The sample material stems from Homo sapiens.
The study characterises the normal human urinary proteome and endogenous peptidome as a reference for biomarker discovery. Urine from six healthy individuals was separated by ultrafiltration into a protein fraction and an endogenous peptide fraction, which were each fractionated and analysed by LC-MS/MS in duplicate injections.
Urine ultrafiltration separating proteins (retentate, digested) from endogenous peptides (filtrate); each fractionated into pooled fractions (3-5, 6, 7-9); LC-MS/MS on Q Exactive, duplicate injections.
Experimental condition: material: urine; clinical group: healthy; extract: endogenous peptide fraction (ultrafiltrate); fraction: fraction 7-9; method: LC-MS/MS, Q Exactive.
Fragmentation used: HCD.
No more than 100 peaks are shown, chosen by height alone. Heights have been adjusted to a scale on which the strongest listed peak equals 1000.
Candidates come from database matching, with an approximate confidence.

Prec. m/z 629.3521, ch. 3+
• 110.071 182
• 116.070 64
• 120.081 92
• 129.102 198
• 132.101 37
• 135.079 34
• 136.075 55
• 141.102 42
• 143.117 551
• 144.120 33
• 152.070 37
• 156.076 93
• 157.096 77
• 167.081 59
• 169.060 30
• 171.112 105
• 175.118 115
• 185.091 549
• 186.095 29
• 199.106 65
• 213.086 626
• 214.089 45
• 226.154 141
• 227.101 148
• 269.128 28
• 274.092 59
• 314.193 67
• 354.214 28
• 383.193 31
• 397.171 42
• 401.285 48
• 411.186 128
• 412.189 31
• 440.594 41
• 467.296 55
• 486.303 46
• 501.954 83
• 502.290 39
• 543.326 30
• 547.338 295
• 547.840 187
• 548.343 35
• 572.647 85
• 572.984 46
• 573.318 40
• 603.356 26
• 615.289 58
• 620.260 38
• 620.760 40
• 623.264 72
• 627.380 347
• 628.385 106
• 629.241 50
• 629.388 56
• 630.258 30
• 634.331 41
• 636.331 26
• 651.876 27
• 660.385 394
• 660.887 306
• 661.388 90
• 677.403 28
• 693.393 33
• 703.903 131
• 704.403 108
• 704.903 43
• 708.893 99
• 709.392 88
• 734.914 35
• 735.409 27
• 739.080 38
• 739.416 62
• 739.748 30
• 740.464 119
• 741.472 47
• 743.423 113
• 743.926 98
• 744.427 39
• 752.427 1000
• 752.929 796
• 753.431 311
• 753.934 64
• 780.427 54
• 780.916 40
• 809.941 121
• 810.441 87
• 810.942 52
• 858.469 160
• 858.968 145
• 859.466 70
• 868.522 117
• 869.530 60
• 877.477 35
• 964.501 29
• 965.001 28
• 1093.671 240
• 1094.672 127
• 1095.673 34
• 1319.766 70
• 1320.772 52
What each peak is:
y1+	175.118
y3+	401.285
y5+	627.380
y5++	314.193
y6+	740.464
y7+	868.522
y9+	1093.671
y9++	547.338
y11+	1319.766
y11++	660.385
y12++	703.903
y13++	752.427
y14++	809.941
y15++	858.469
y15+++	572.647
b2+	171.112
b4+	383.193
y11-NH3++	651.876
y13-H2O++	743.423
a2+	143.117
PS-CO internal	157.096
PS-H2O internal	167.081
PS internal	185.091
PE-CO internal	199.106
PD internal	213.086
PK internal	226.154
PE internal	227.101
PKQ internal	354.214
PDPS internal	397.171
PSPE internal	411.186
PKQL internal	467.296
PDPSPE internal	623.264
PSPEPK internal	636.331
PEPKQL internal	693.393
a2+ M+1	144.120
PS internal M+1	186.095
PD internal M+1	214.089
PSPE internal M+1	412.189
y9++ M+1	547.840
y9++ M+2	548.343
y15+++ M+1	572.984
y15+++ M+2	573.318
y5+ M+1	628.385
y5+ M+2	629.388
y11++ M+1	660.887
y11++ M+2	661.388
y12++ M+1	704.403
y12++ M+2	704.903
y6+ M+1	741.472
y13-H2O++ M+1	743.926
y13-H2O++ M+2	744.427
y13++ M+1	752.929
y13++ M+2	753.431
y13++ M+3	753.934
y14++ M+1	810.441
y14++ M+2	810.942
y15++ M+1	858.968
y15++ M+2	859.466
y7+ M+1	869.530
y9+ M+1	1094.672
y9+ M+2	1095.673
y11+ M+1	1320.772
Candidate sequences:
1) GLPDPSPEPKQLPELIR (99%)
Mods: none
Mass error: +1.9 ppm
Matched intensity: 82%
From protein: Thymidine phosphorylase (TYMP, P19971)
Position in protein: 25-41
Taxon: Homo sapiens
Precursor neutral mass: 1885.034 Da
Residues whose order the peaks leave open: G1-L2, P7-E8, P9-K10, P13-E14